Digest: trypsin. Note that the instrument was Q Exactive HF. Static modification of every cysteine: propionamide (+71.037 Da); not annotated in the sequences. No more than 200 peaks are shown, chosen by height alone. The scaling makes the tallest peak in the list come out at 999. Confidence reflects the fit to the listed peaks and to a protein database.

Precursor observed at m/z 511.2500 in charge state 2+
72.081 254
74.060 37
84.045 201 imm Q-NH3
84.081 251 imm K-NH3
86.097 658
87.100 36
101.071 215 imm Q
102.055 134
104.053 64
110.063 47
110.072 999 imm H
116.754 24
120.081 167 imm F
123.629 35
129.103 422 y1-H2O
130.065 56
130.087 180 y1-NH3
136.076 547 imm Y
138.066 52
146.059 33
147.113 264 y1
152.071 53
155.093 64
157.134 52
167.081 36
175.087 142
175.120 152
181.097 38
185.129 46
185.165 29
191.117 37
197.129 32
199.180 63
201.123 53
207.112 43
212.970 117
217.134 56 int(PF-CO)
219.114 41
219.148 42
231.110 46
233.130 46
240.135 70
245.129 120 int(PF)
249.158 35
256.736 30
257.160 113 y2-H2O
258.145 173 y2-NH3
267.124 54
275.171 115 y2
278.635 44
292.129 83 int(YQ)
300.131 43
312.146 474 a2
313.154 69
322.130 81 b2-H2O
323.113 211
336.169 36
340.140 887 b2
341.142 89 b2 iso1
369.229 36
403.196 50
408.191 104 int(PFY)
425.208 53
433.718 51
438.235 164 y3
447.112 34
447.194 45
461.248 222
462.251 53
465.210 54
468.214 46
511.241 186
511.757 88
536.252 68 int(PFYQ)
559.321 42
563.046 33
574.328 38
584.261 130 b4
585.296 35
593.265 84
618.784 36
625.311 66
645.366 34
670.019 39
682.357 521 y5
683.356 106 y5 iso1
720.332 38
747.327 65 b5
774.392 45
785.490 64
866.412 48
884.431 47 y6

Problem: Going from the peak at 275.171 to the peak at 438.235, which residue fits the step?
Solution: Subtraction gives 163.064, which matches the residue mass of tyrosine (Y) (163.063).

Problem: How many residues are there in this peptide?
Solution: Its length is 7 residues.

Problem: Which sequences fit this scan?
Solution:
  HW[Oxidation]PFYQK, fairly high

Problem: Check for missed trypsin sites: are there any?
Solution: No.

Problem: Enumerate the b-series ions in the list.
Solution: b2, b4 and b5.